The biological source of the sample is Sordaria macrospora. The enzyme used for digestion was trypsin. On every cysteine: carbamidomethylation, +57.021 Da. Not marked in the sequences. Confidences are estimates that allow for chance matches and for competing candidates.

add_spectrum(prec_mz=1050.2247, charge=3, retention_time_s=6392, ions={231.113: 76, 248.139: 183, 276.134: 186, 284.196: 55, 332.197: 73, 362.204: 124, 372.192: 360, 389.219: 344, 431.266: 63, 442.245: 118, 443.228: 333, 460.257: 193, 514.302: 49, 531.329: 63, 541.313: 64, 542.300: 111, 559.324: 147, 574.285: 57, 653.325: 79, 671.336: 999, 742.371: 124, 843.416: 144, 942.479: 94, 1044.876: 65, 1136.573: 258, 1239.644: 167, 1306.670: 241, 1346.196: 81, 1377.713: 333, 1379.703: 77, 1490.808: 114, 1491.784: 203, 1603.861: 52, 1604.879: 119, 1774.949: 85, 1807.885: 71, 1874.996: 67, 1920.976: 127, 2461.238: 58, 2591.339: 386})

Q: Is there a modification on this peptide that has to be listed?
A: No, there is none to report.

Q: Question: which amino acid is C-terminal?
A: Lysine (K)

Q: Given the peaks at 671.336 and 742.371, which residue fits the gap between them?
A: Subtraction gives 71.035, which matches the residue mass of alanine (A) (71.037).

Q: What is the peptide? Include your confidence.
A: QFLAVIGDEDSVTGLLLAGIGHVTAPPDSQK, very high, 99%

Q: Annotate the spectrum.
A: y6 at 671.336, b3-NH3 at 372.192, b3 at 389.219, b4-NH3 at 443.228, y14 at 1377.713, y11 at 1136.573, y13 at 1306.670, b4 at 460.257, b2 at 276.134, a2 at 248.139, b5 at 559.324, y8 at 843.416, y7 at 742.371, y3 at 362.204, b4-H2O at 442.245, y15 at 1490.808, b5-NH3 at 542.300, y9 at 942.479, y6-H2O at 653.325, internal FLA at 332.197, b5-H2O at 541.313, internal FLAV at 431.266, a5 at 531.329, y5 at 574.285, internal LAV at 284.196, y16 at 1603.861

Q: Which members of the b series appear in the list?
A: b2, b3, b4 and b5.

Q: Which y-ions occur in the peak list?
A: y3, y5, y6, y7, y8, y9, y11, y13, y14, y15 and y16.

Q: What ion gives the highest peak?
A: Identity of m/z 671.336: y6 - the last 6 residues (PPDSQK), charge 1+.

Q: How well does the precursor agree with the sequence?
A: Theoretical m/z = 1050.2223, thus error = +2.2 ppm.